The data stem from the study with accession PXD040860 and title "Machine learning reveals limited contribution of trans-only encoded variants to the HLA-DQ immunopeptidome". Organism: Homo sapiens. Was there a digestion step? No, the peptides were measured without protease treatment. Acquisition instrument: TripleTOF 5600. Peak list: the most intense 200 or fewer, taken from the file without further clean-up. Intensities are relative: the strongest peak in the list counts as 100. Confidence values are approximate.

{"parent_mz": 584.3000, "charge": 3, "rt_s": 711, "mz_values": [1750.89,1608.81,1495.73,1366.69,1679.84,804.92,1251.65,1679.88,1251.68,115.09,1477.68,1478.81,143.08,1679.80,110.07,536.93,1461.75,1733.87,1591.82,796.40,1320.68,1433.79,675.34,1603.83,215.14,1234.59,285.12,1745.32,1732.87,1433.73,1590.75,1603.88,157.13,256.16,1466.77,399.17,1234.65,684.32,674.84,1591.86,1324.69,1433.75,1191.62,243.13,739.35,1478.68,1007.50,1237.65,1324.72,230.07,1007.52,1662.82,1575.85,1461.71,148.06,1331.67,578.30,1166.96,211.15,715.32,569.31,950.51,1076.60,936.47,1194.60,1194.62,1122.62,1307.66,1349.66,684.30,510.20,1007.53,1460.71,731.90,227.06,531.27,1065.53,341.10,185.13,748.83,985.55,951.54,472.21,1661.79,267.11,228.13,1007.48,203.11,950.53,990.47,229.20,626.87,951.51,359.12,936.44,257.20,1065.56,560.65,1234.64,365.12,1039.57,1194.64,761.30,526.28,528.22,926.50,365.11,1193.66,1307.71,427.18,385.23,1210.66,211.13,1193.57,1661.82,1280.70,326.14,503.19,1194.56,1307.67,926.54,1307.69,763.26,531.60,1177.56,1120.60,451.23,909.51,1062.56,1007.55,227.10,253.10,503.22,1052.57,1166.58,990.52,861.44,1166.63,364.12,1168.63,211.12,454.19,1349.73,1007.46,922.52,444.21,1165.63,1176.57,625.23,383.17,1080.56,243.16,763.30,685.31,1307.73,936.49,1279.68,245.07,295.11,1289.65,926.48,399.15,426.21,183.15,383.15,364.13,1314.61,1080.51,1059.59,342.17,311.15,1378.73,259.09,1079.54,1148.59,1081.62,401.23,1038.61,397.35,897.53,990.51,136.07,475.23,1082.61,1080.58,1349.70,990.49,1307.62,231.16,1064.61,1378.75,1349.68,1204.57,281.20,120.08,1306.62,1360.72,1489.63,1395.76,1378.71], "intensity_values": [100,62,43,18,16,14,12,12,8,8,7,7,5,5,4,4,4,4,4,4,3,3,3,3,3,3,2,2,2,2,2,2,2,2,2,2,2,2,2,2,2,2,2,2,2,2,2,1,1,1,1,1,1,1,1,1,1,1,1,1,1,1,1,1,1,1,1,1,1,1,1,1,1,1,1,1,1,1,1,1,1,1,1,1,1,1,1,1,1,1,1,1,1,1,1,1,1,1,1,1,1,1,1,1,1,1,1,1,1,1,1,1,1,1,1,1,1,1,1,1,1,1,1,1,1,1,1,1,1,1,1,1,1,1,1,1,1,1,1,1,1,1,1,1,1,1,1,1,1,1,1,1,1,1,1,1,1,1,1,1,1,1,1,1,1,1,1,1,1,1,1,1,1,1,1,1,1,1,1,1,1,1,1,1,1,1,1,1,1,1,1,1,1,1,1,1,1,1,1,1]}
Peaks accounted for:
immonium H: 110.07
a(2)+: 115.09
b(2)+: 143.08
y(1)+: 148.06
internal AL-CO: 157.13
internal AL: 185.13
internal LE-CO: 215.14
internal NL: 228.13
internal LE: 243.13
b(3)+: 256.16
y(2)-H2O+: 267.11
y(2)+: 285.12
internal EDN: 359.12
y(3)+: 399.17
y(4)-H2O+: 510.20
y(9)++: 569.31
prec-H2O+++: 578.30
y(11)-H2O++: 674.84
y(11)-NH3++: 675.34
y(5)+: 684.32
y(12)-H2O++: 739.35
y(13)-NH3++: 796.40
y(13)++: 804.92
b(9)-H2O+: 936.47
y(8)-NH3+: 1007.50
y(9)-NH3+: 1120.60
y(10)-NH3+: 1234.65
y(10)+: 1251.65
y(11)-NH3+: 1349.66
y(11)+: 1366.69
b(13)+: 1466.77
y(12)+: 1495.73
b(14)+: 1603.83
y(13)+: 1608.81
y(14)-H2O+: 1661.82
y(14)-NH3+: 1662.82
y(14)+: 1679.84
prec+: 1750.89
Top hit: AALEDNLARIRENHE [high]
Mods: none
Chemical formula: C72H119N25O26
Precursor mass error: +1.3 ppm
Intensity explained: 67%
Backbone bonds with an ion: 10 of 14
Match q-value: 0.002
Source protein: Mannosyl-oligosaccharide 1,2-alpha-mannosidase IA (MAN1A1, P33908)
Protein positions: 115-129
Species: Homo sapiens